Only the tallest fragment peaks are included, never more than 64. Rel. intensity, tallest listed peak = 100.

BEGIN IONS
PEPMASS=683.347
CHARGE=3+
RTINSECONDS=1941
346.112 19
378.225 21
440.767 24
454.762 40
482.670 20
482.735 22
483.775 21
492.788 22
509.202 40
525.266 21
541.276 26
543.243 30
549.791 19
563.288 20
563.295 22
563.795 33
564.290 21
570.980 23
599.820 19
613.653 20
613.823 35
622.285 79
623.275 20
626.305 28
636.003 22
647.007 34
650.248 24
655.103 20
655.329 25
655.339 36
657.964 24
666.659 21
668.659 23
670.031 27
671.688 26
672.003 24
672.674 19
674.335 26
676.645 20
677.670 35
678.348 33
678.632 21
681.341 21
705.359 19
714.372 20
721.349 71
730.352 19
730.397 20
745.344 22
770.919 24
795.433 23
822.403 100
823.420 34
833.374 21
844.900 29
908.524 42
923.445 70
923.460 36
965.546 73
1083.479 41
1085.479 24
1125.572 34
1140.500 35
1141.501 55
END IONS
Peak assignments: 509.202 y4 | 622.285 y5 | 721.349 y6 | 822.403 y7 | 923.445 y8 | 1083.479 y9 | 1140.500 y10 | 795.433 b7 | 908.524 b8 | 454.762 b8++ | 965.546 b9 | 1125.572 b10 | 563.288 b10++ | 655.329 b12-H2O++ | 705.359 b13-NH3++ | 677.670 prec-NH3+++
Best candidate: KLHSVETLGC[Carbamidomethyl]TTVIC[Carbamidomethyl]SDK
Confidence: highly likely, 90%
Could also be: none in contention
Modifications: carbamidomethylation on C10 and carbamidomethylation on C15 | Formula: C85H146N24O30S2 | Share of listed intensity explained: 39% | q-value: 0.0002 | Protein's organism: Candidatus Lokiarchaeum | Order not fixed by the main ion series: K1-T7, C15-K18

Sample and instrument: Sampled organism(s): Candidatus Lokiarchaeum ossiferum. Sample conditions: material: formaldehyde-crosslinked cell lysate; treatment: anti-Lokiactin antibody pull-down; extract: immunoprecipitation, on-bead digest. Protein digestion was performed with trypsin. Which instrument? timsTOF HT.